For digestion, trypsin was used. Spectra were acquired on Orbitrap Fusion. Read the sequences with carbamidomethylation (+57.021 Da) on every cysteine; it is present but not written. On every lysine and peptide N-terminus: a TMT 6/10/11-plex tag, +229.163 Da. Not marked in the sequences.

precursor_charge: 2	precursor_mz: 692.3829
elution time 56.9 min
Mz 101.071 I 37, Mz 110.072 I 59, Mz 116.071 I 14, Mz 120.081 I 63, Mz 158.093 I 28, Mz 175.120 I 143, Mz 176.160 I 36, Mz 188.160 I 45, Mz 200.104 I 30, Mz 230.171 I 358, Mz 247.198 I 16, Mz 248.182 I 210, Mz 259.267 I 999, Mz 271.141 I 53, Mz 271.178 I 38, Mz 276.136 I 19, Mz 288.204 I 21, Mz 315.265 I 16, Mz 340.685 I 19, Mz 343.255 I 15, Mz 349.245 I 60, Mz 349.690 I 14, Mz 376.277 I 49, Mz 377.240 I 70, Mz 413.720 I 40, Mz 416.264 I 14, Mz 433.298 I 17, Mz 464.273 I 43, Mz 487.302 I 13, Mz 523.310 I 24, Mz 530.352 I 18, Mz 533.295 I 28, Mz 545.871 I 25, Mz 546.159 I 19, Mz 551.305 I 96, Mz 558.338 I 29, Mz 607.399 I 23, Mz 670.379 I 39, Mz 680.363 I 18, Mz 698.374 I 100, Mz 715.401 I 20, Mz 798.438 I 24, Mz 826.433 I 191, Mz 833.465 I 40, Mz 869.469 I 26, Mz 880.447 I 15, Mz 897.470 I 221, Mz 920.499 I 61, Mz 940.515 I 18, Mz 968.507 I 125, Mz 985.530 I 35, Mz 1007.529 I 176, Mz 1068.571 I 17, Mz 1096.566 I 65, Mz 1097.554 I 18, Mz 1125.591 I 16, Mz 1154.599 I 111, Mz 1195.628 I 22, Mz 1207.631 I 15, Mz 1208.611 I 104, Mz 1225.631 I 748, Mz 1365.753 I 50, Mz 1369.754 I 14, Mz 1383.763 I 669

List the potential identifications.
FSSFQAAQIR - firm, 99%

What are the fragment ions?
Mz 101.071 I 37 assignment imm(Q), Mz 110.072 I 59 assignment unassigned, Mz 116.071 I 14 assignment unassigned, Mz 120.081 I 63 assignment imm(F), Mz 158.093 I 28 assignment y_1-NH3, Mz 175.120 I 143 assignment y_1, Mz 176.160 I 36 assignment unassigned, Mz 188.160 I 45 assignment unassigned, Mz 200.104 I 30 assignment unassigned, Mz 230.171 I 358 assignment tag ion, Mz 247.198 I 16 assignment unassigned, Mz 248.182 I 210 assignment unassigned, Mz 259.267 I 999 assignment unassigned, Mz 271.141 I 53 assignment internal QAA, Mz 271.178 I 38 assignment y_2-NH3, Mz 276.136 I 19 assignment unassigned, Mz 288.204 I 21 assignment y_2, Mz 315.265 I 16 assignment unassigned, Mz 340.685 I 19 assignment unassigned, Mz 343.255 I 15 assignment unassigned, Mz 349.245 I 60 assignment a_1, Mz 349.690 I 14 assignment unassigned, Mz 376.277 I 49 assignment unassigned, Mz 377.240 I 70 assignment b_1, Mz 413.720 I 40 assignment unassigned, Mz 416.264 I 14 assignment y_3, Mz 433.298 I 17 assignment unassigned, Mz 464.273 I 43 assignment b_2, Mz 487.302 I 13 assignment y_4, Mz 523.310 I 24 assignment a_3, Mz 530.352 I 18 assignment unassigned, Mz 533.295 I 28 assignment b_3-H2O, Mz 545.871 I 25 assignment unassigned, Mz 546.159 I 19 assignment unassigned, Mz 551.305 I 96 assignment b_3, Mz 558.338 I 29 assignment y_5, Mz 607.399 I 23 assignment unassigned, Mz 670.379 I 39 assignment a_4, Mz 680.363 I 18 assignment b_4-H2O, Mz 698.374 I 100 assignment b_4, Mz 715.401 I 20 assignment unassigned, Mz 798.438 I 24 assignment a_5, Mz 826.433 I 191 assignment b_5, Mz 833.465 I 40 assignment y_7, Mz 869.469 I 26 assignment a_6, Mz 880.447 I 15 assignment b_6-NH3, Mz 897.470 I 221 assignment b_6, Mz 920.499 I 61 assignment y_8, Mz 940.515 I 18 assignment a_7, Mz 968.507 I 125 assignment b_7, Mz 985.530 I 35 assignment unassigned, Mz 1007.529 I 176 assignment y_9, Mz 1068.571 I 17 assignment a_8, Mz 1096.566 I 65 assignment b_8, Mz 1097.554 I 18 assignment unassigned, Mz 1125.591 I 16 assignment unassigned, Mz 1154.599 I 111 assignment unassigned, Mz 1195.628 I 22 assignment unassigned, Mz 1207.631 I 15 assignment unassigned, Mz 1208.611 I 104 assignment unassigned, Mz 1225.631 I 748 assignment unassigned, Mz 1365.753 I 50 assignment unassigned, Mz 1369.754 I 14 assignment unassigned, Mz 1383.763 I 669 assignment p

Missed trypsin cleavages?
Zero missed sites.

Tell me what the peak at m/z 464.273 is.
Peak m/z 464.273 -> b_2: the first 2 residues (FS), charge 1+.

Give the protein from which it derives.
Uncharacterized protein YycE (yycE, P37479), residues 5 to 14.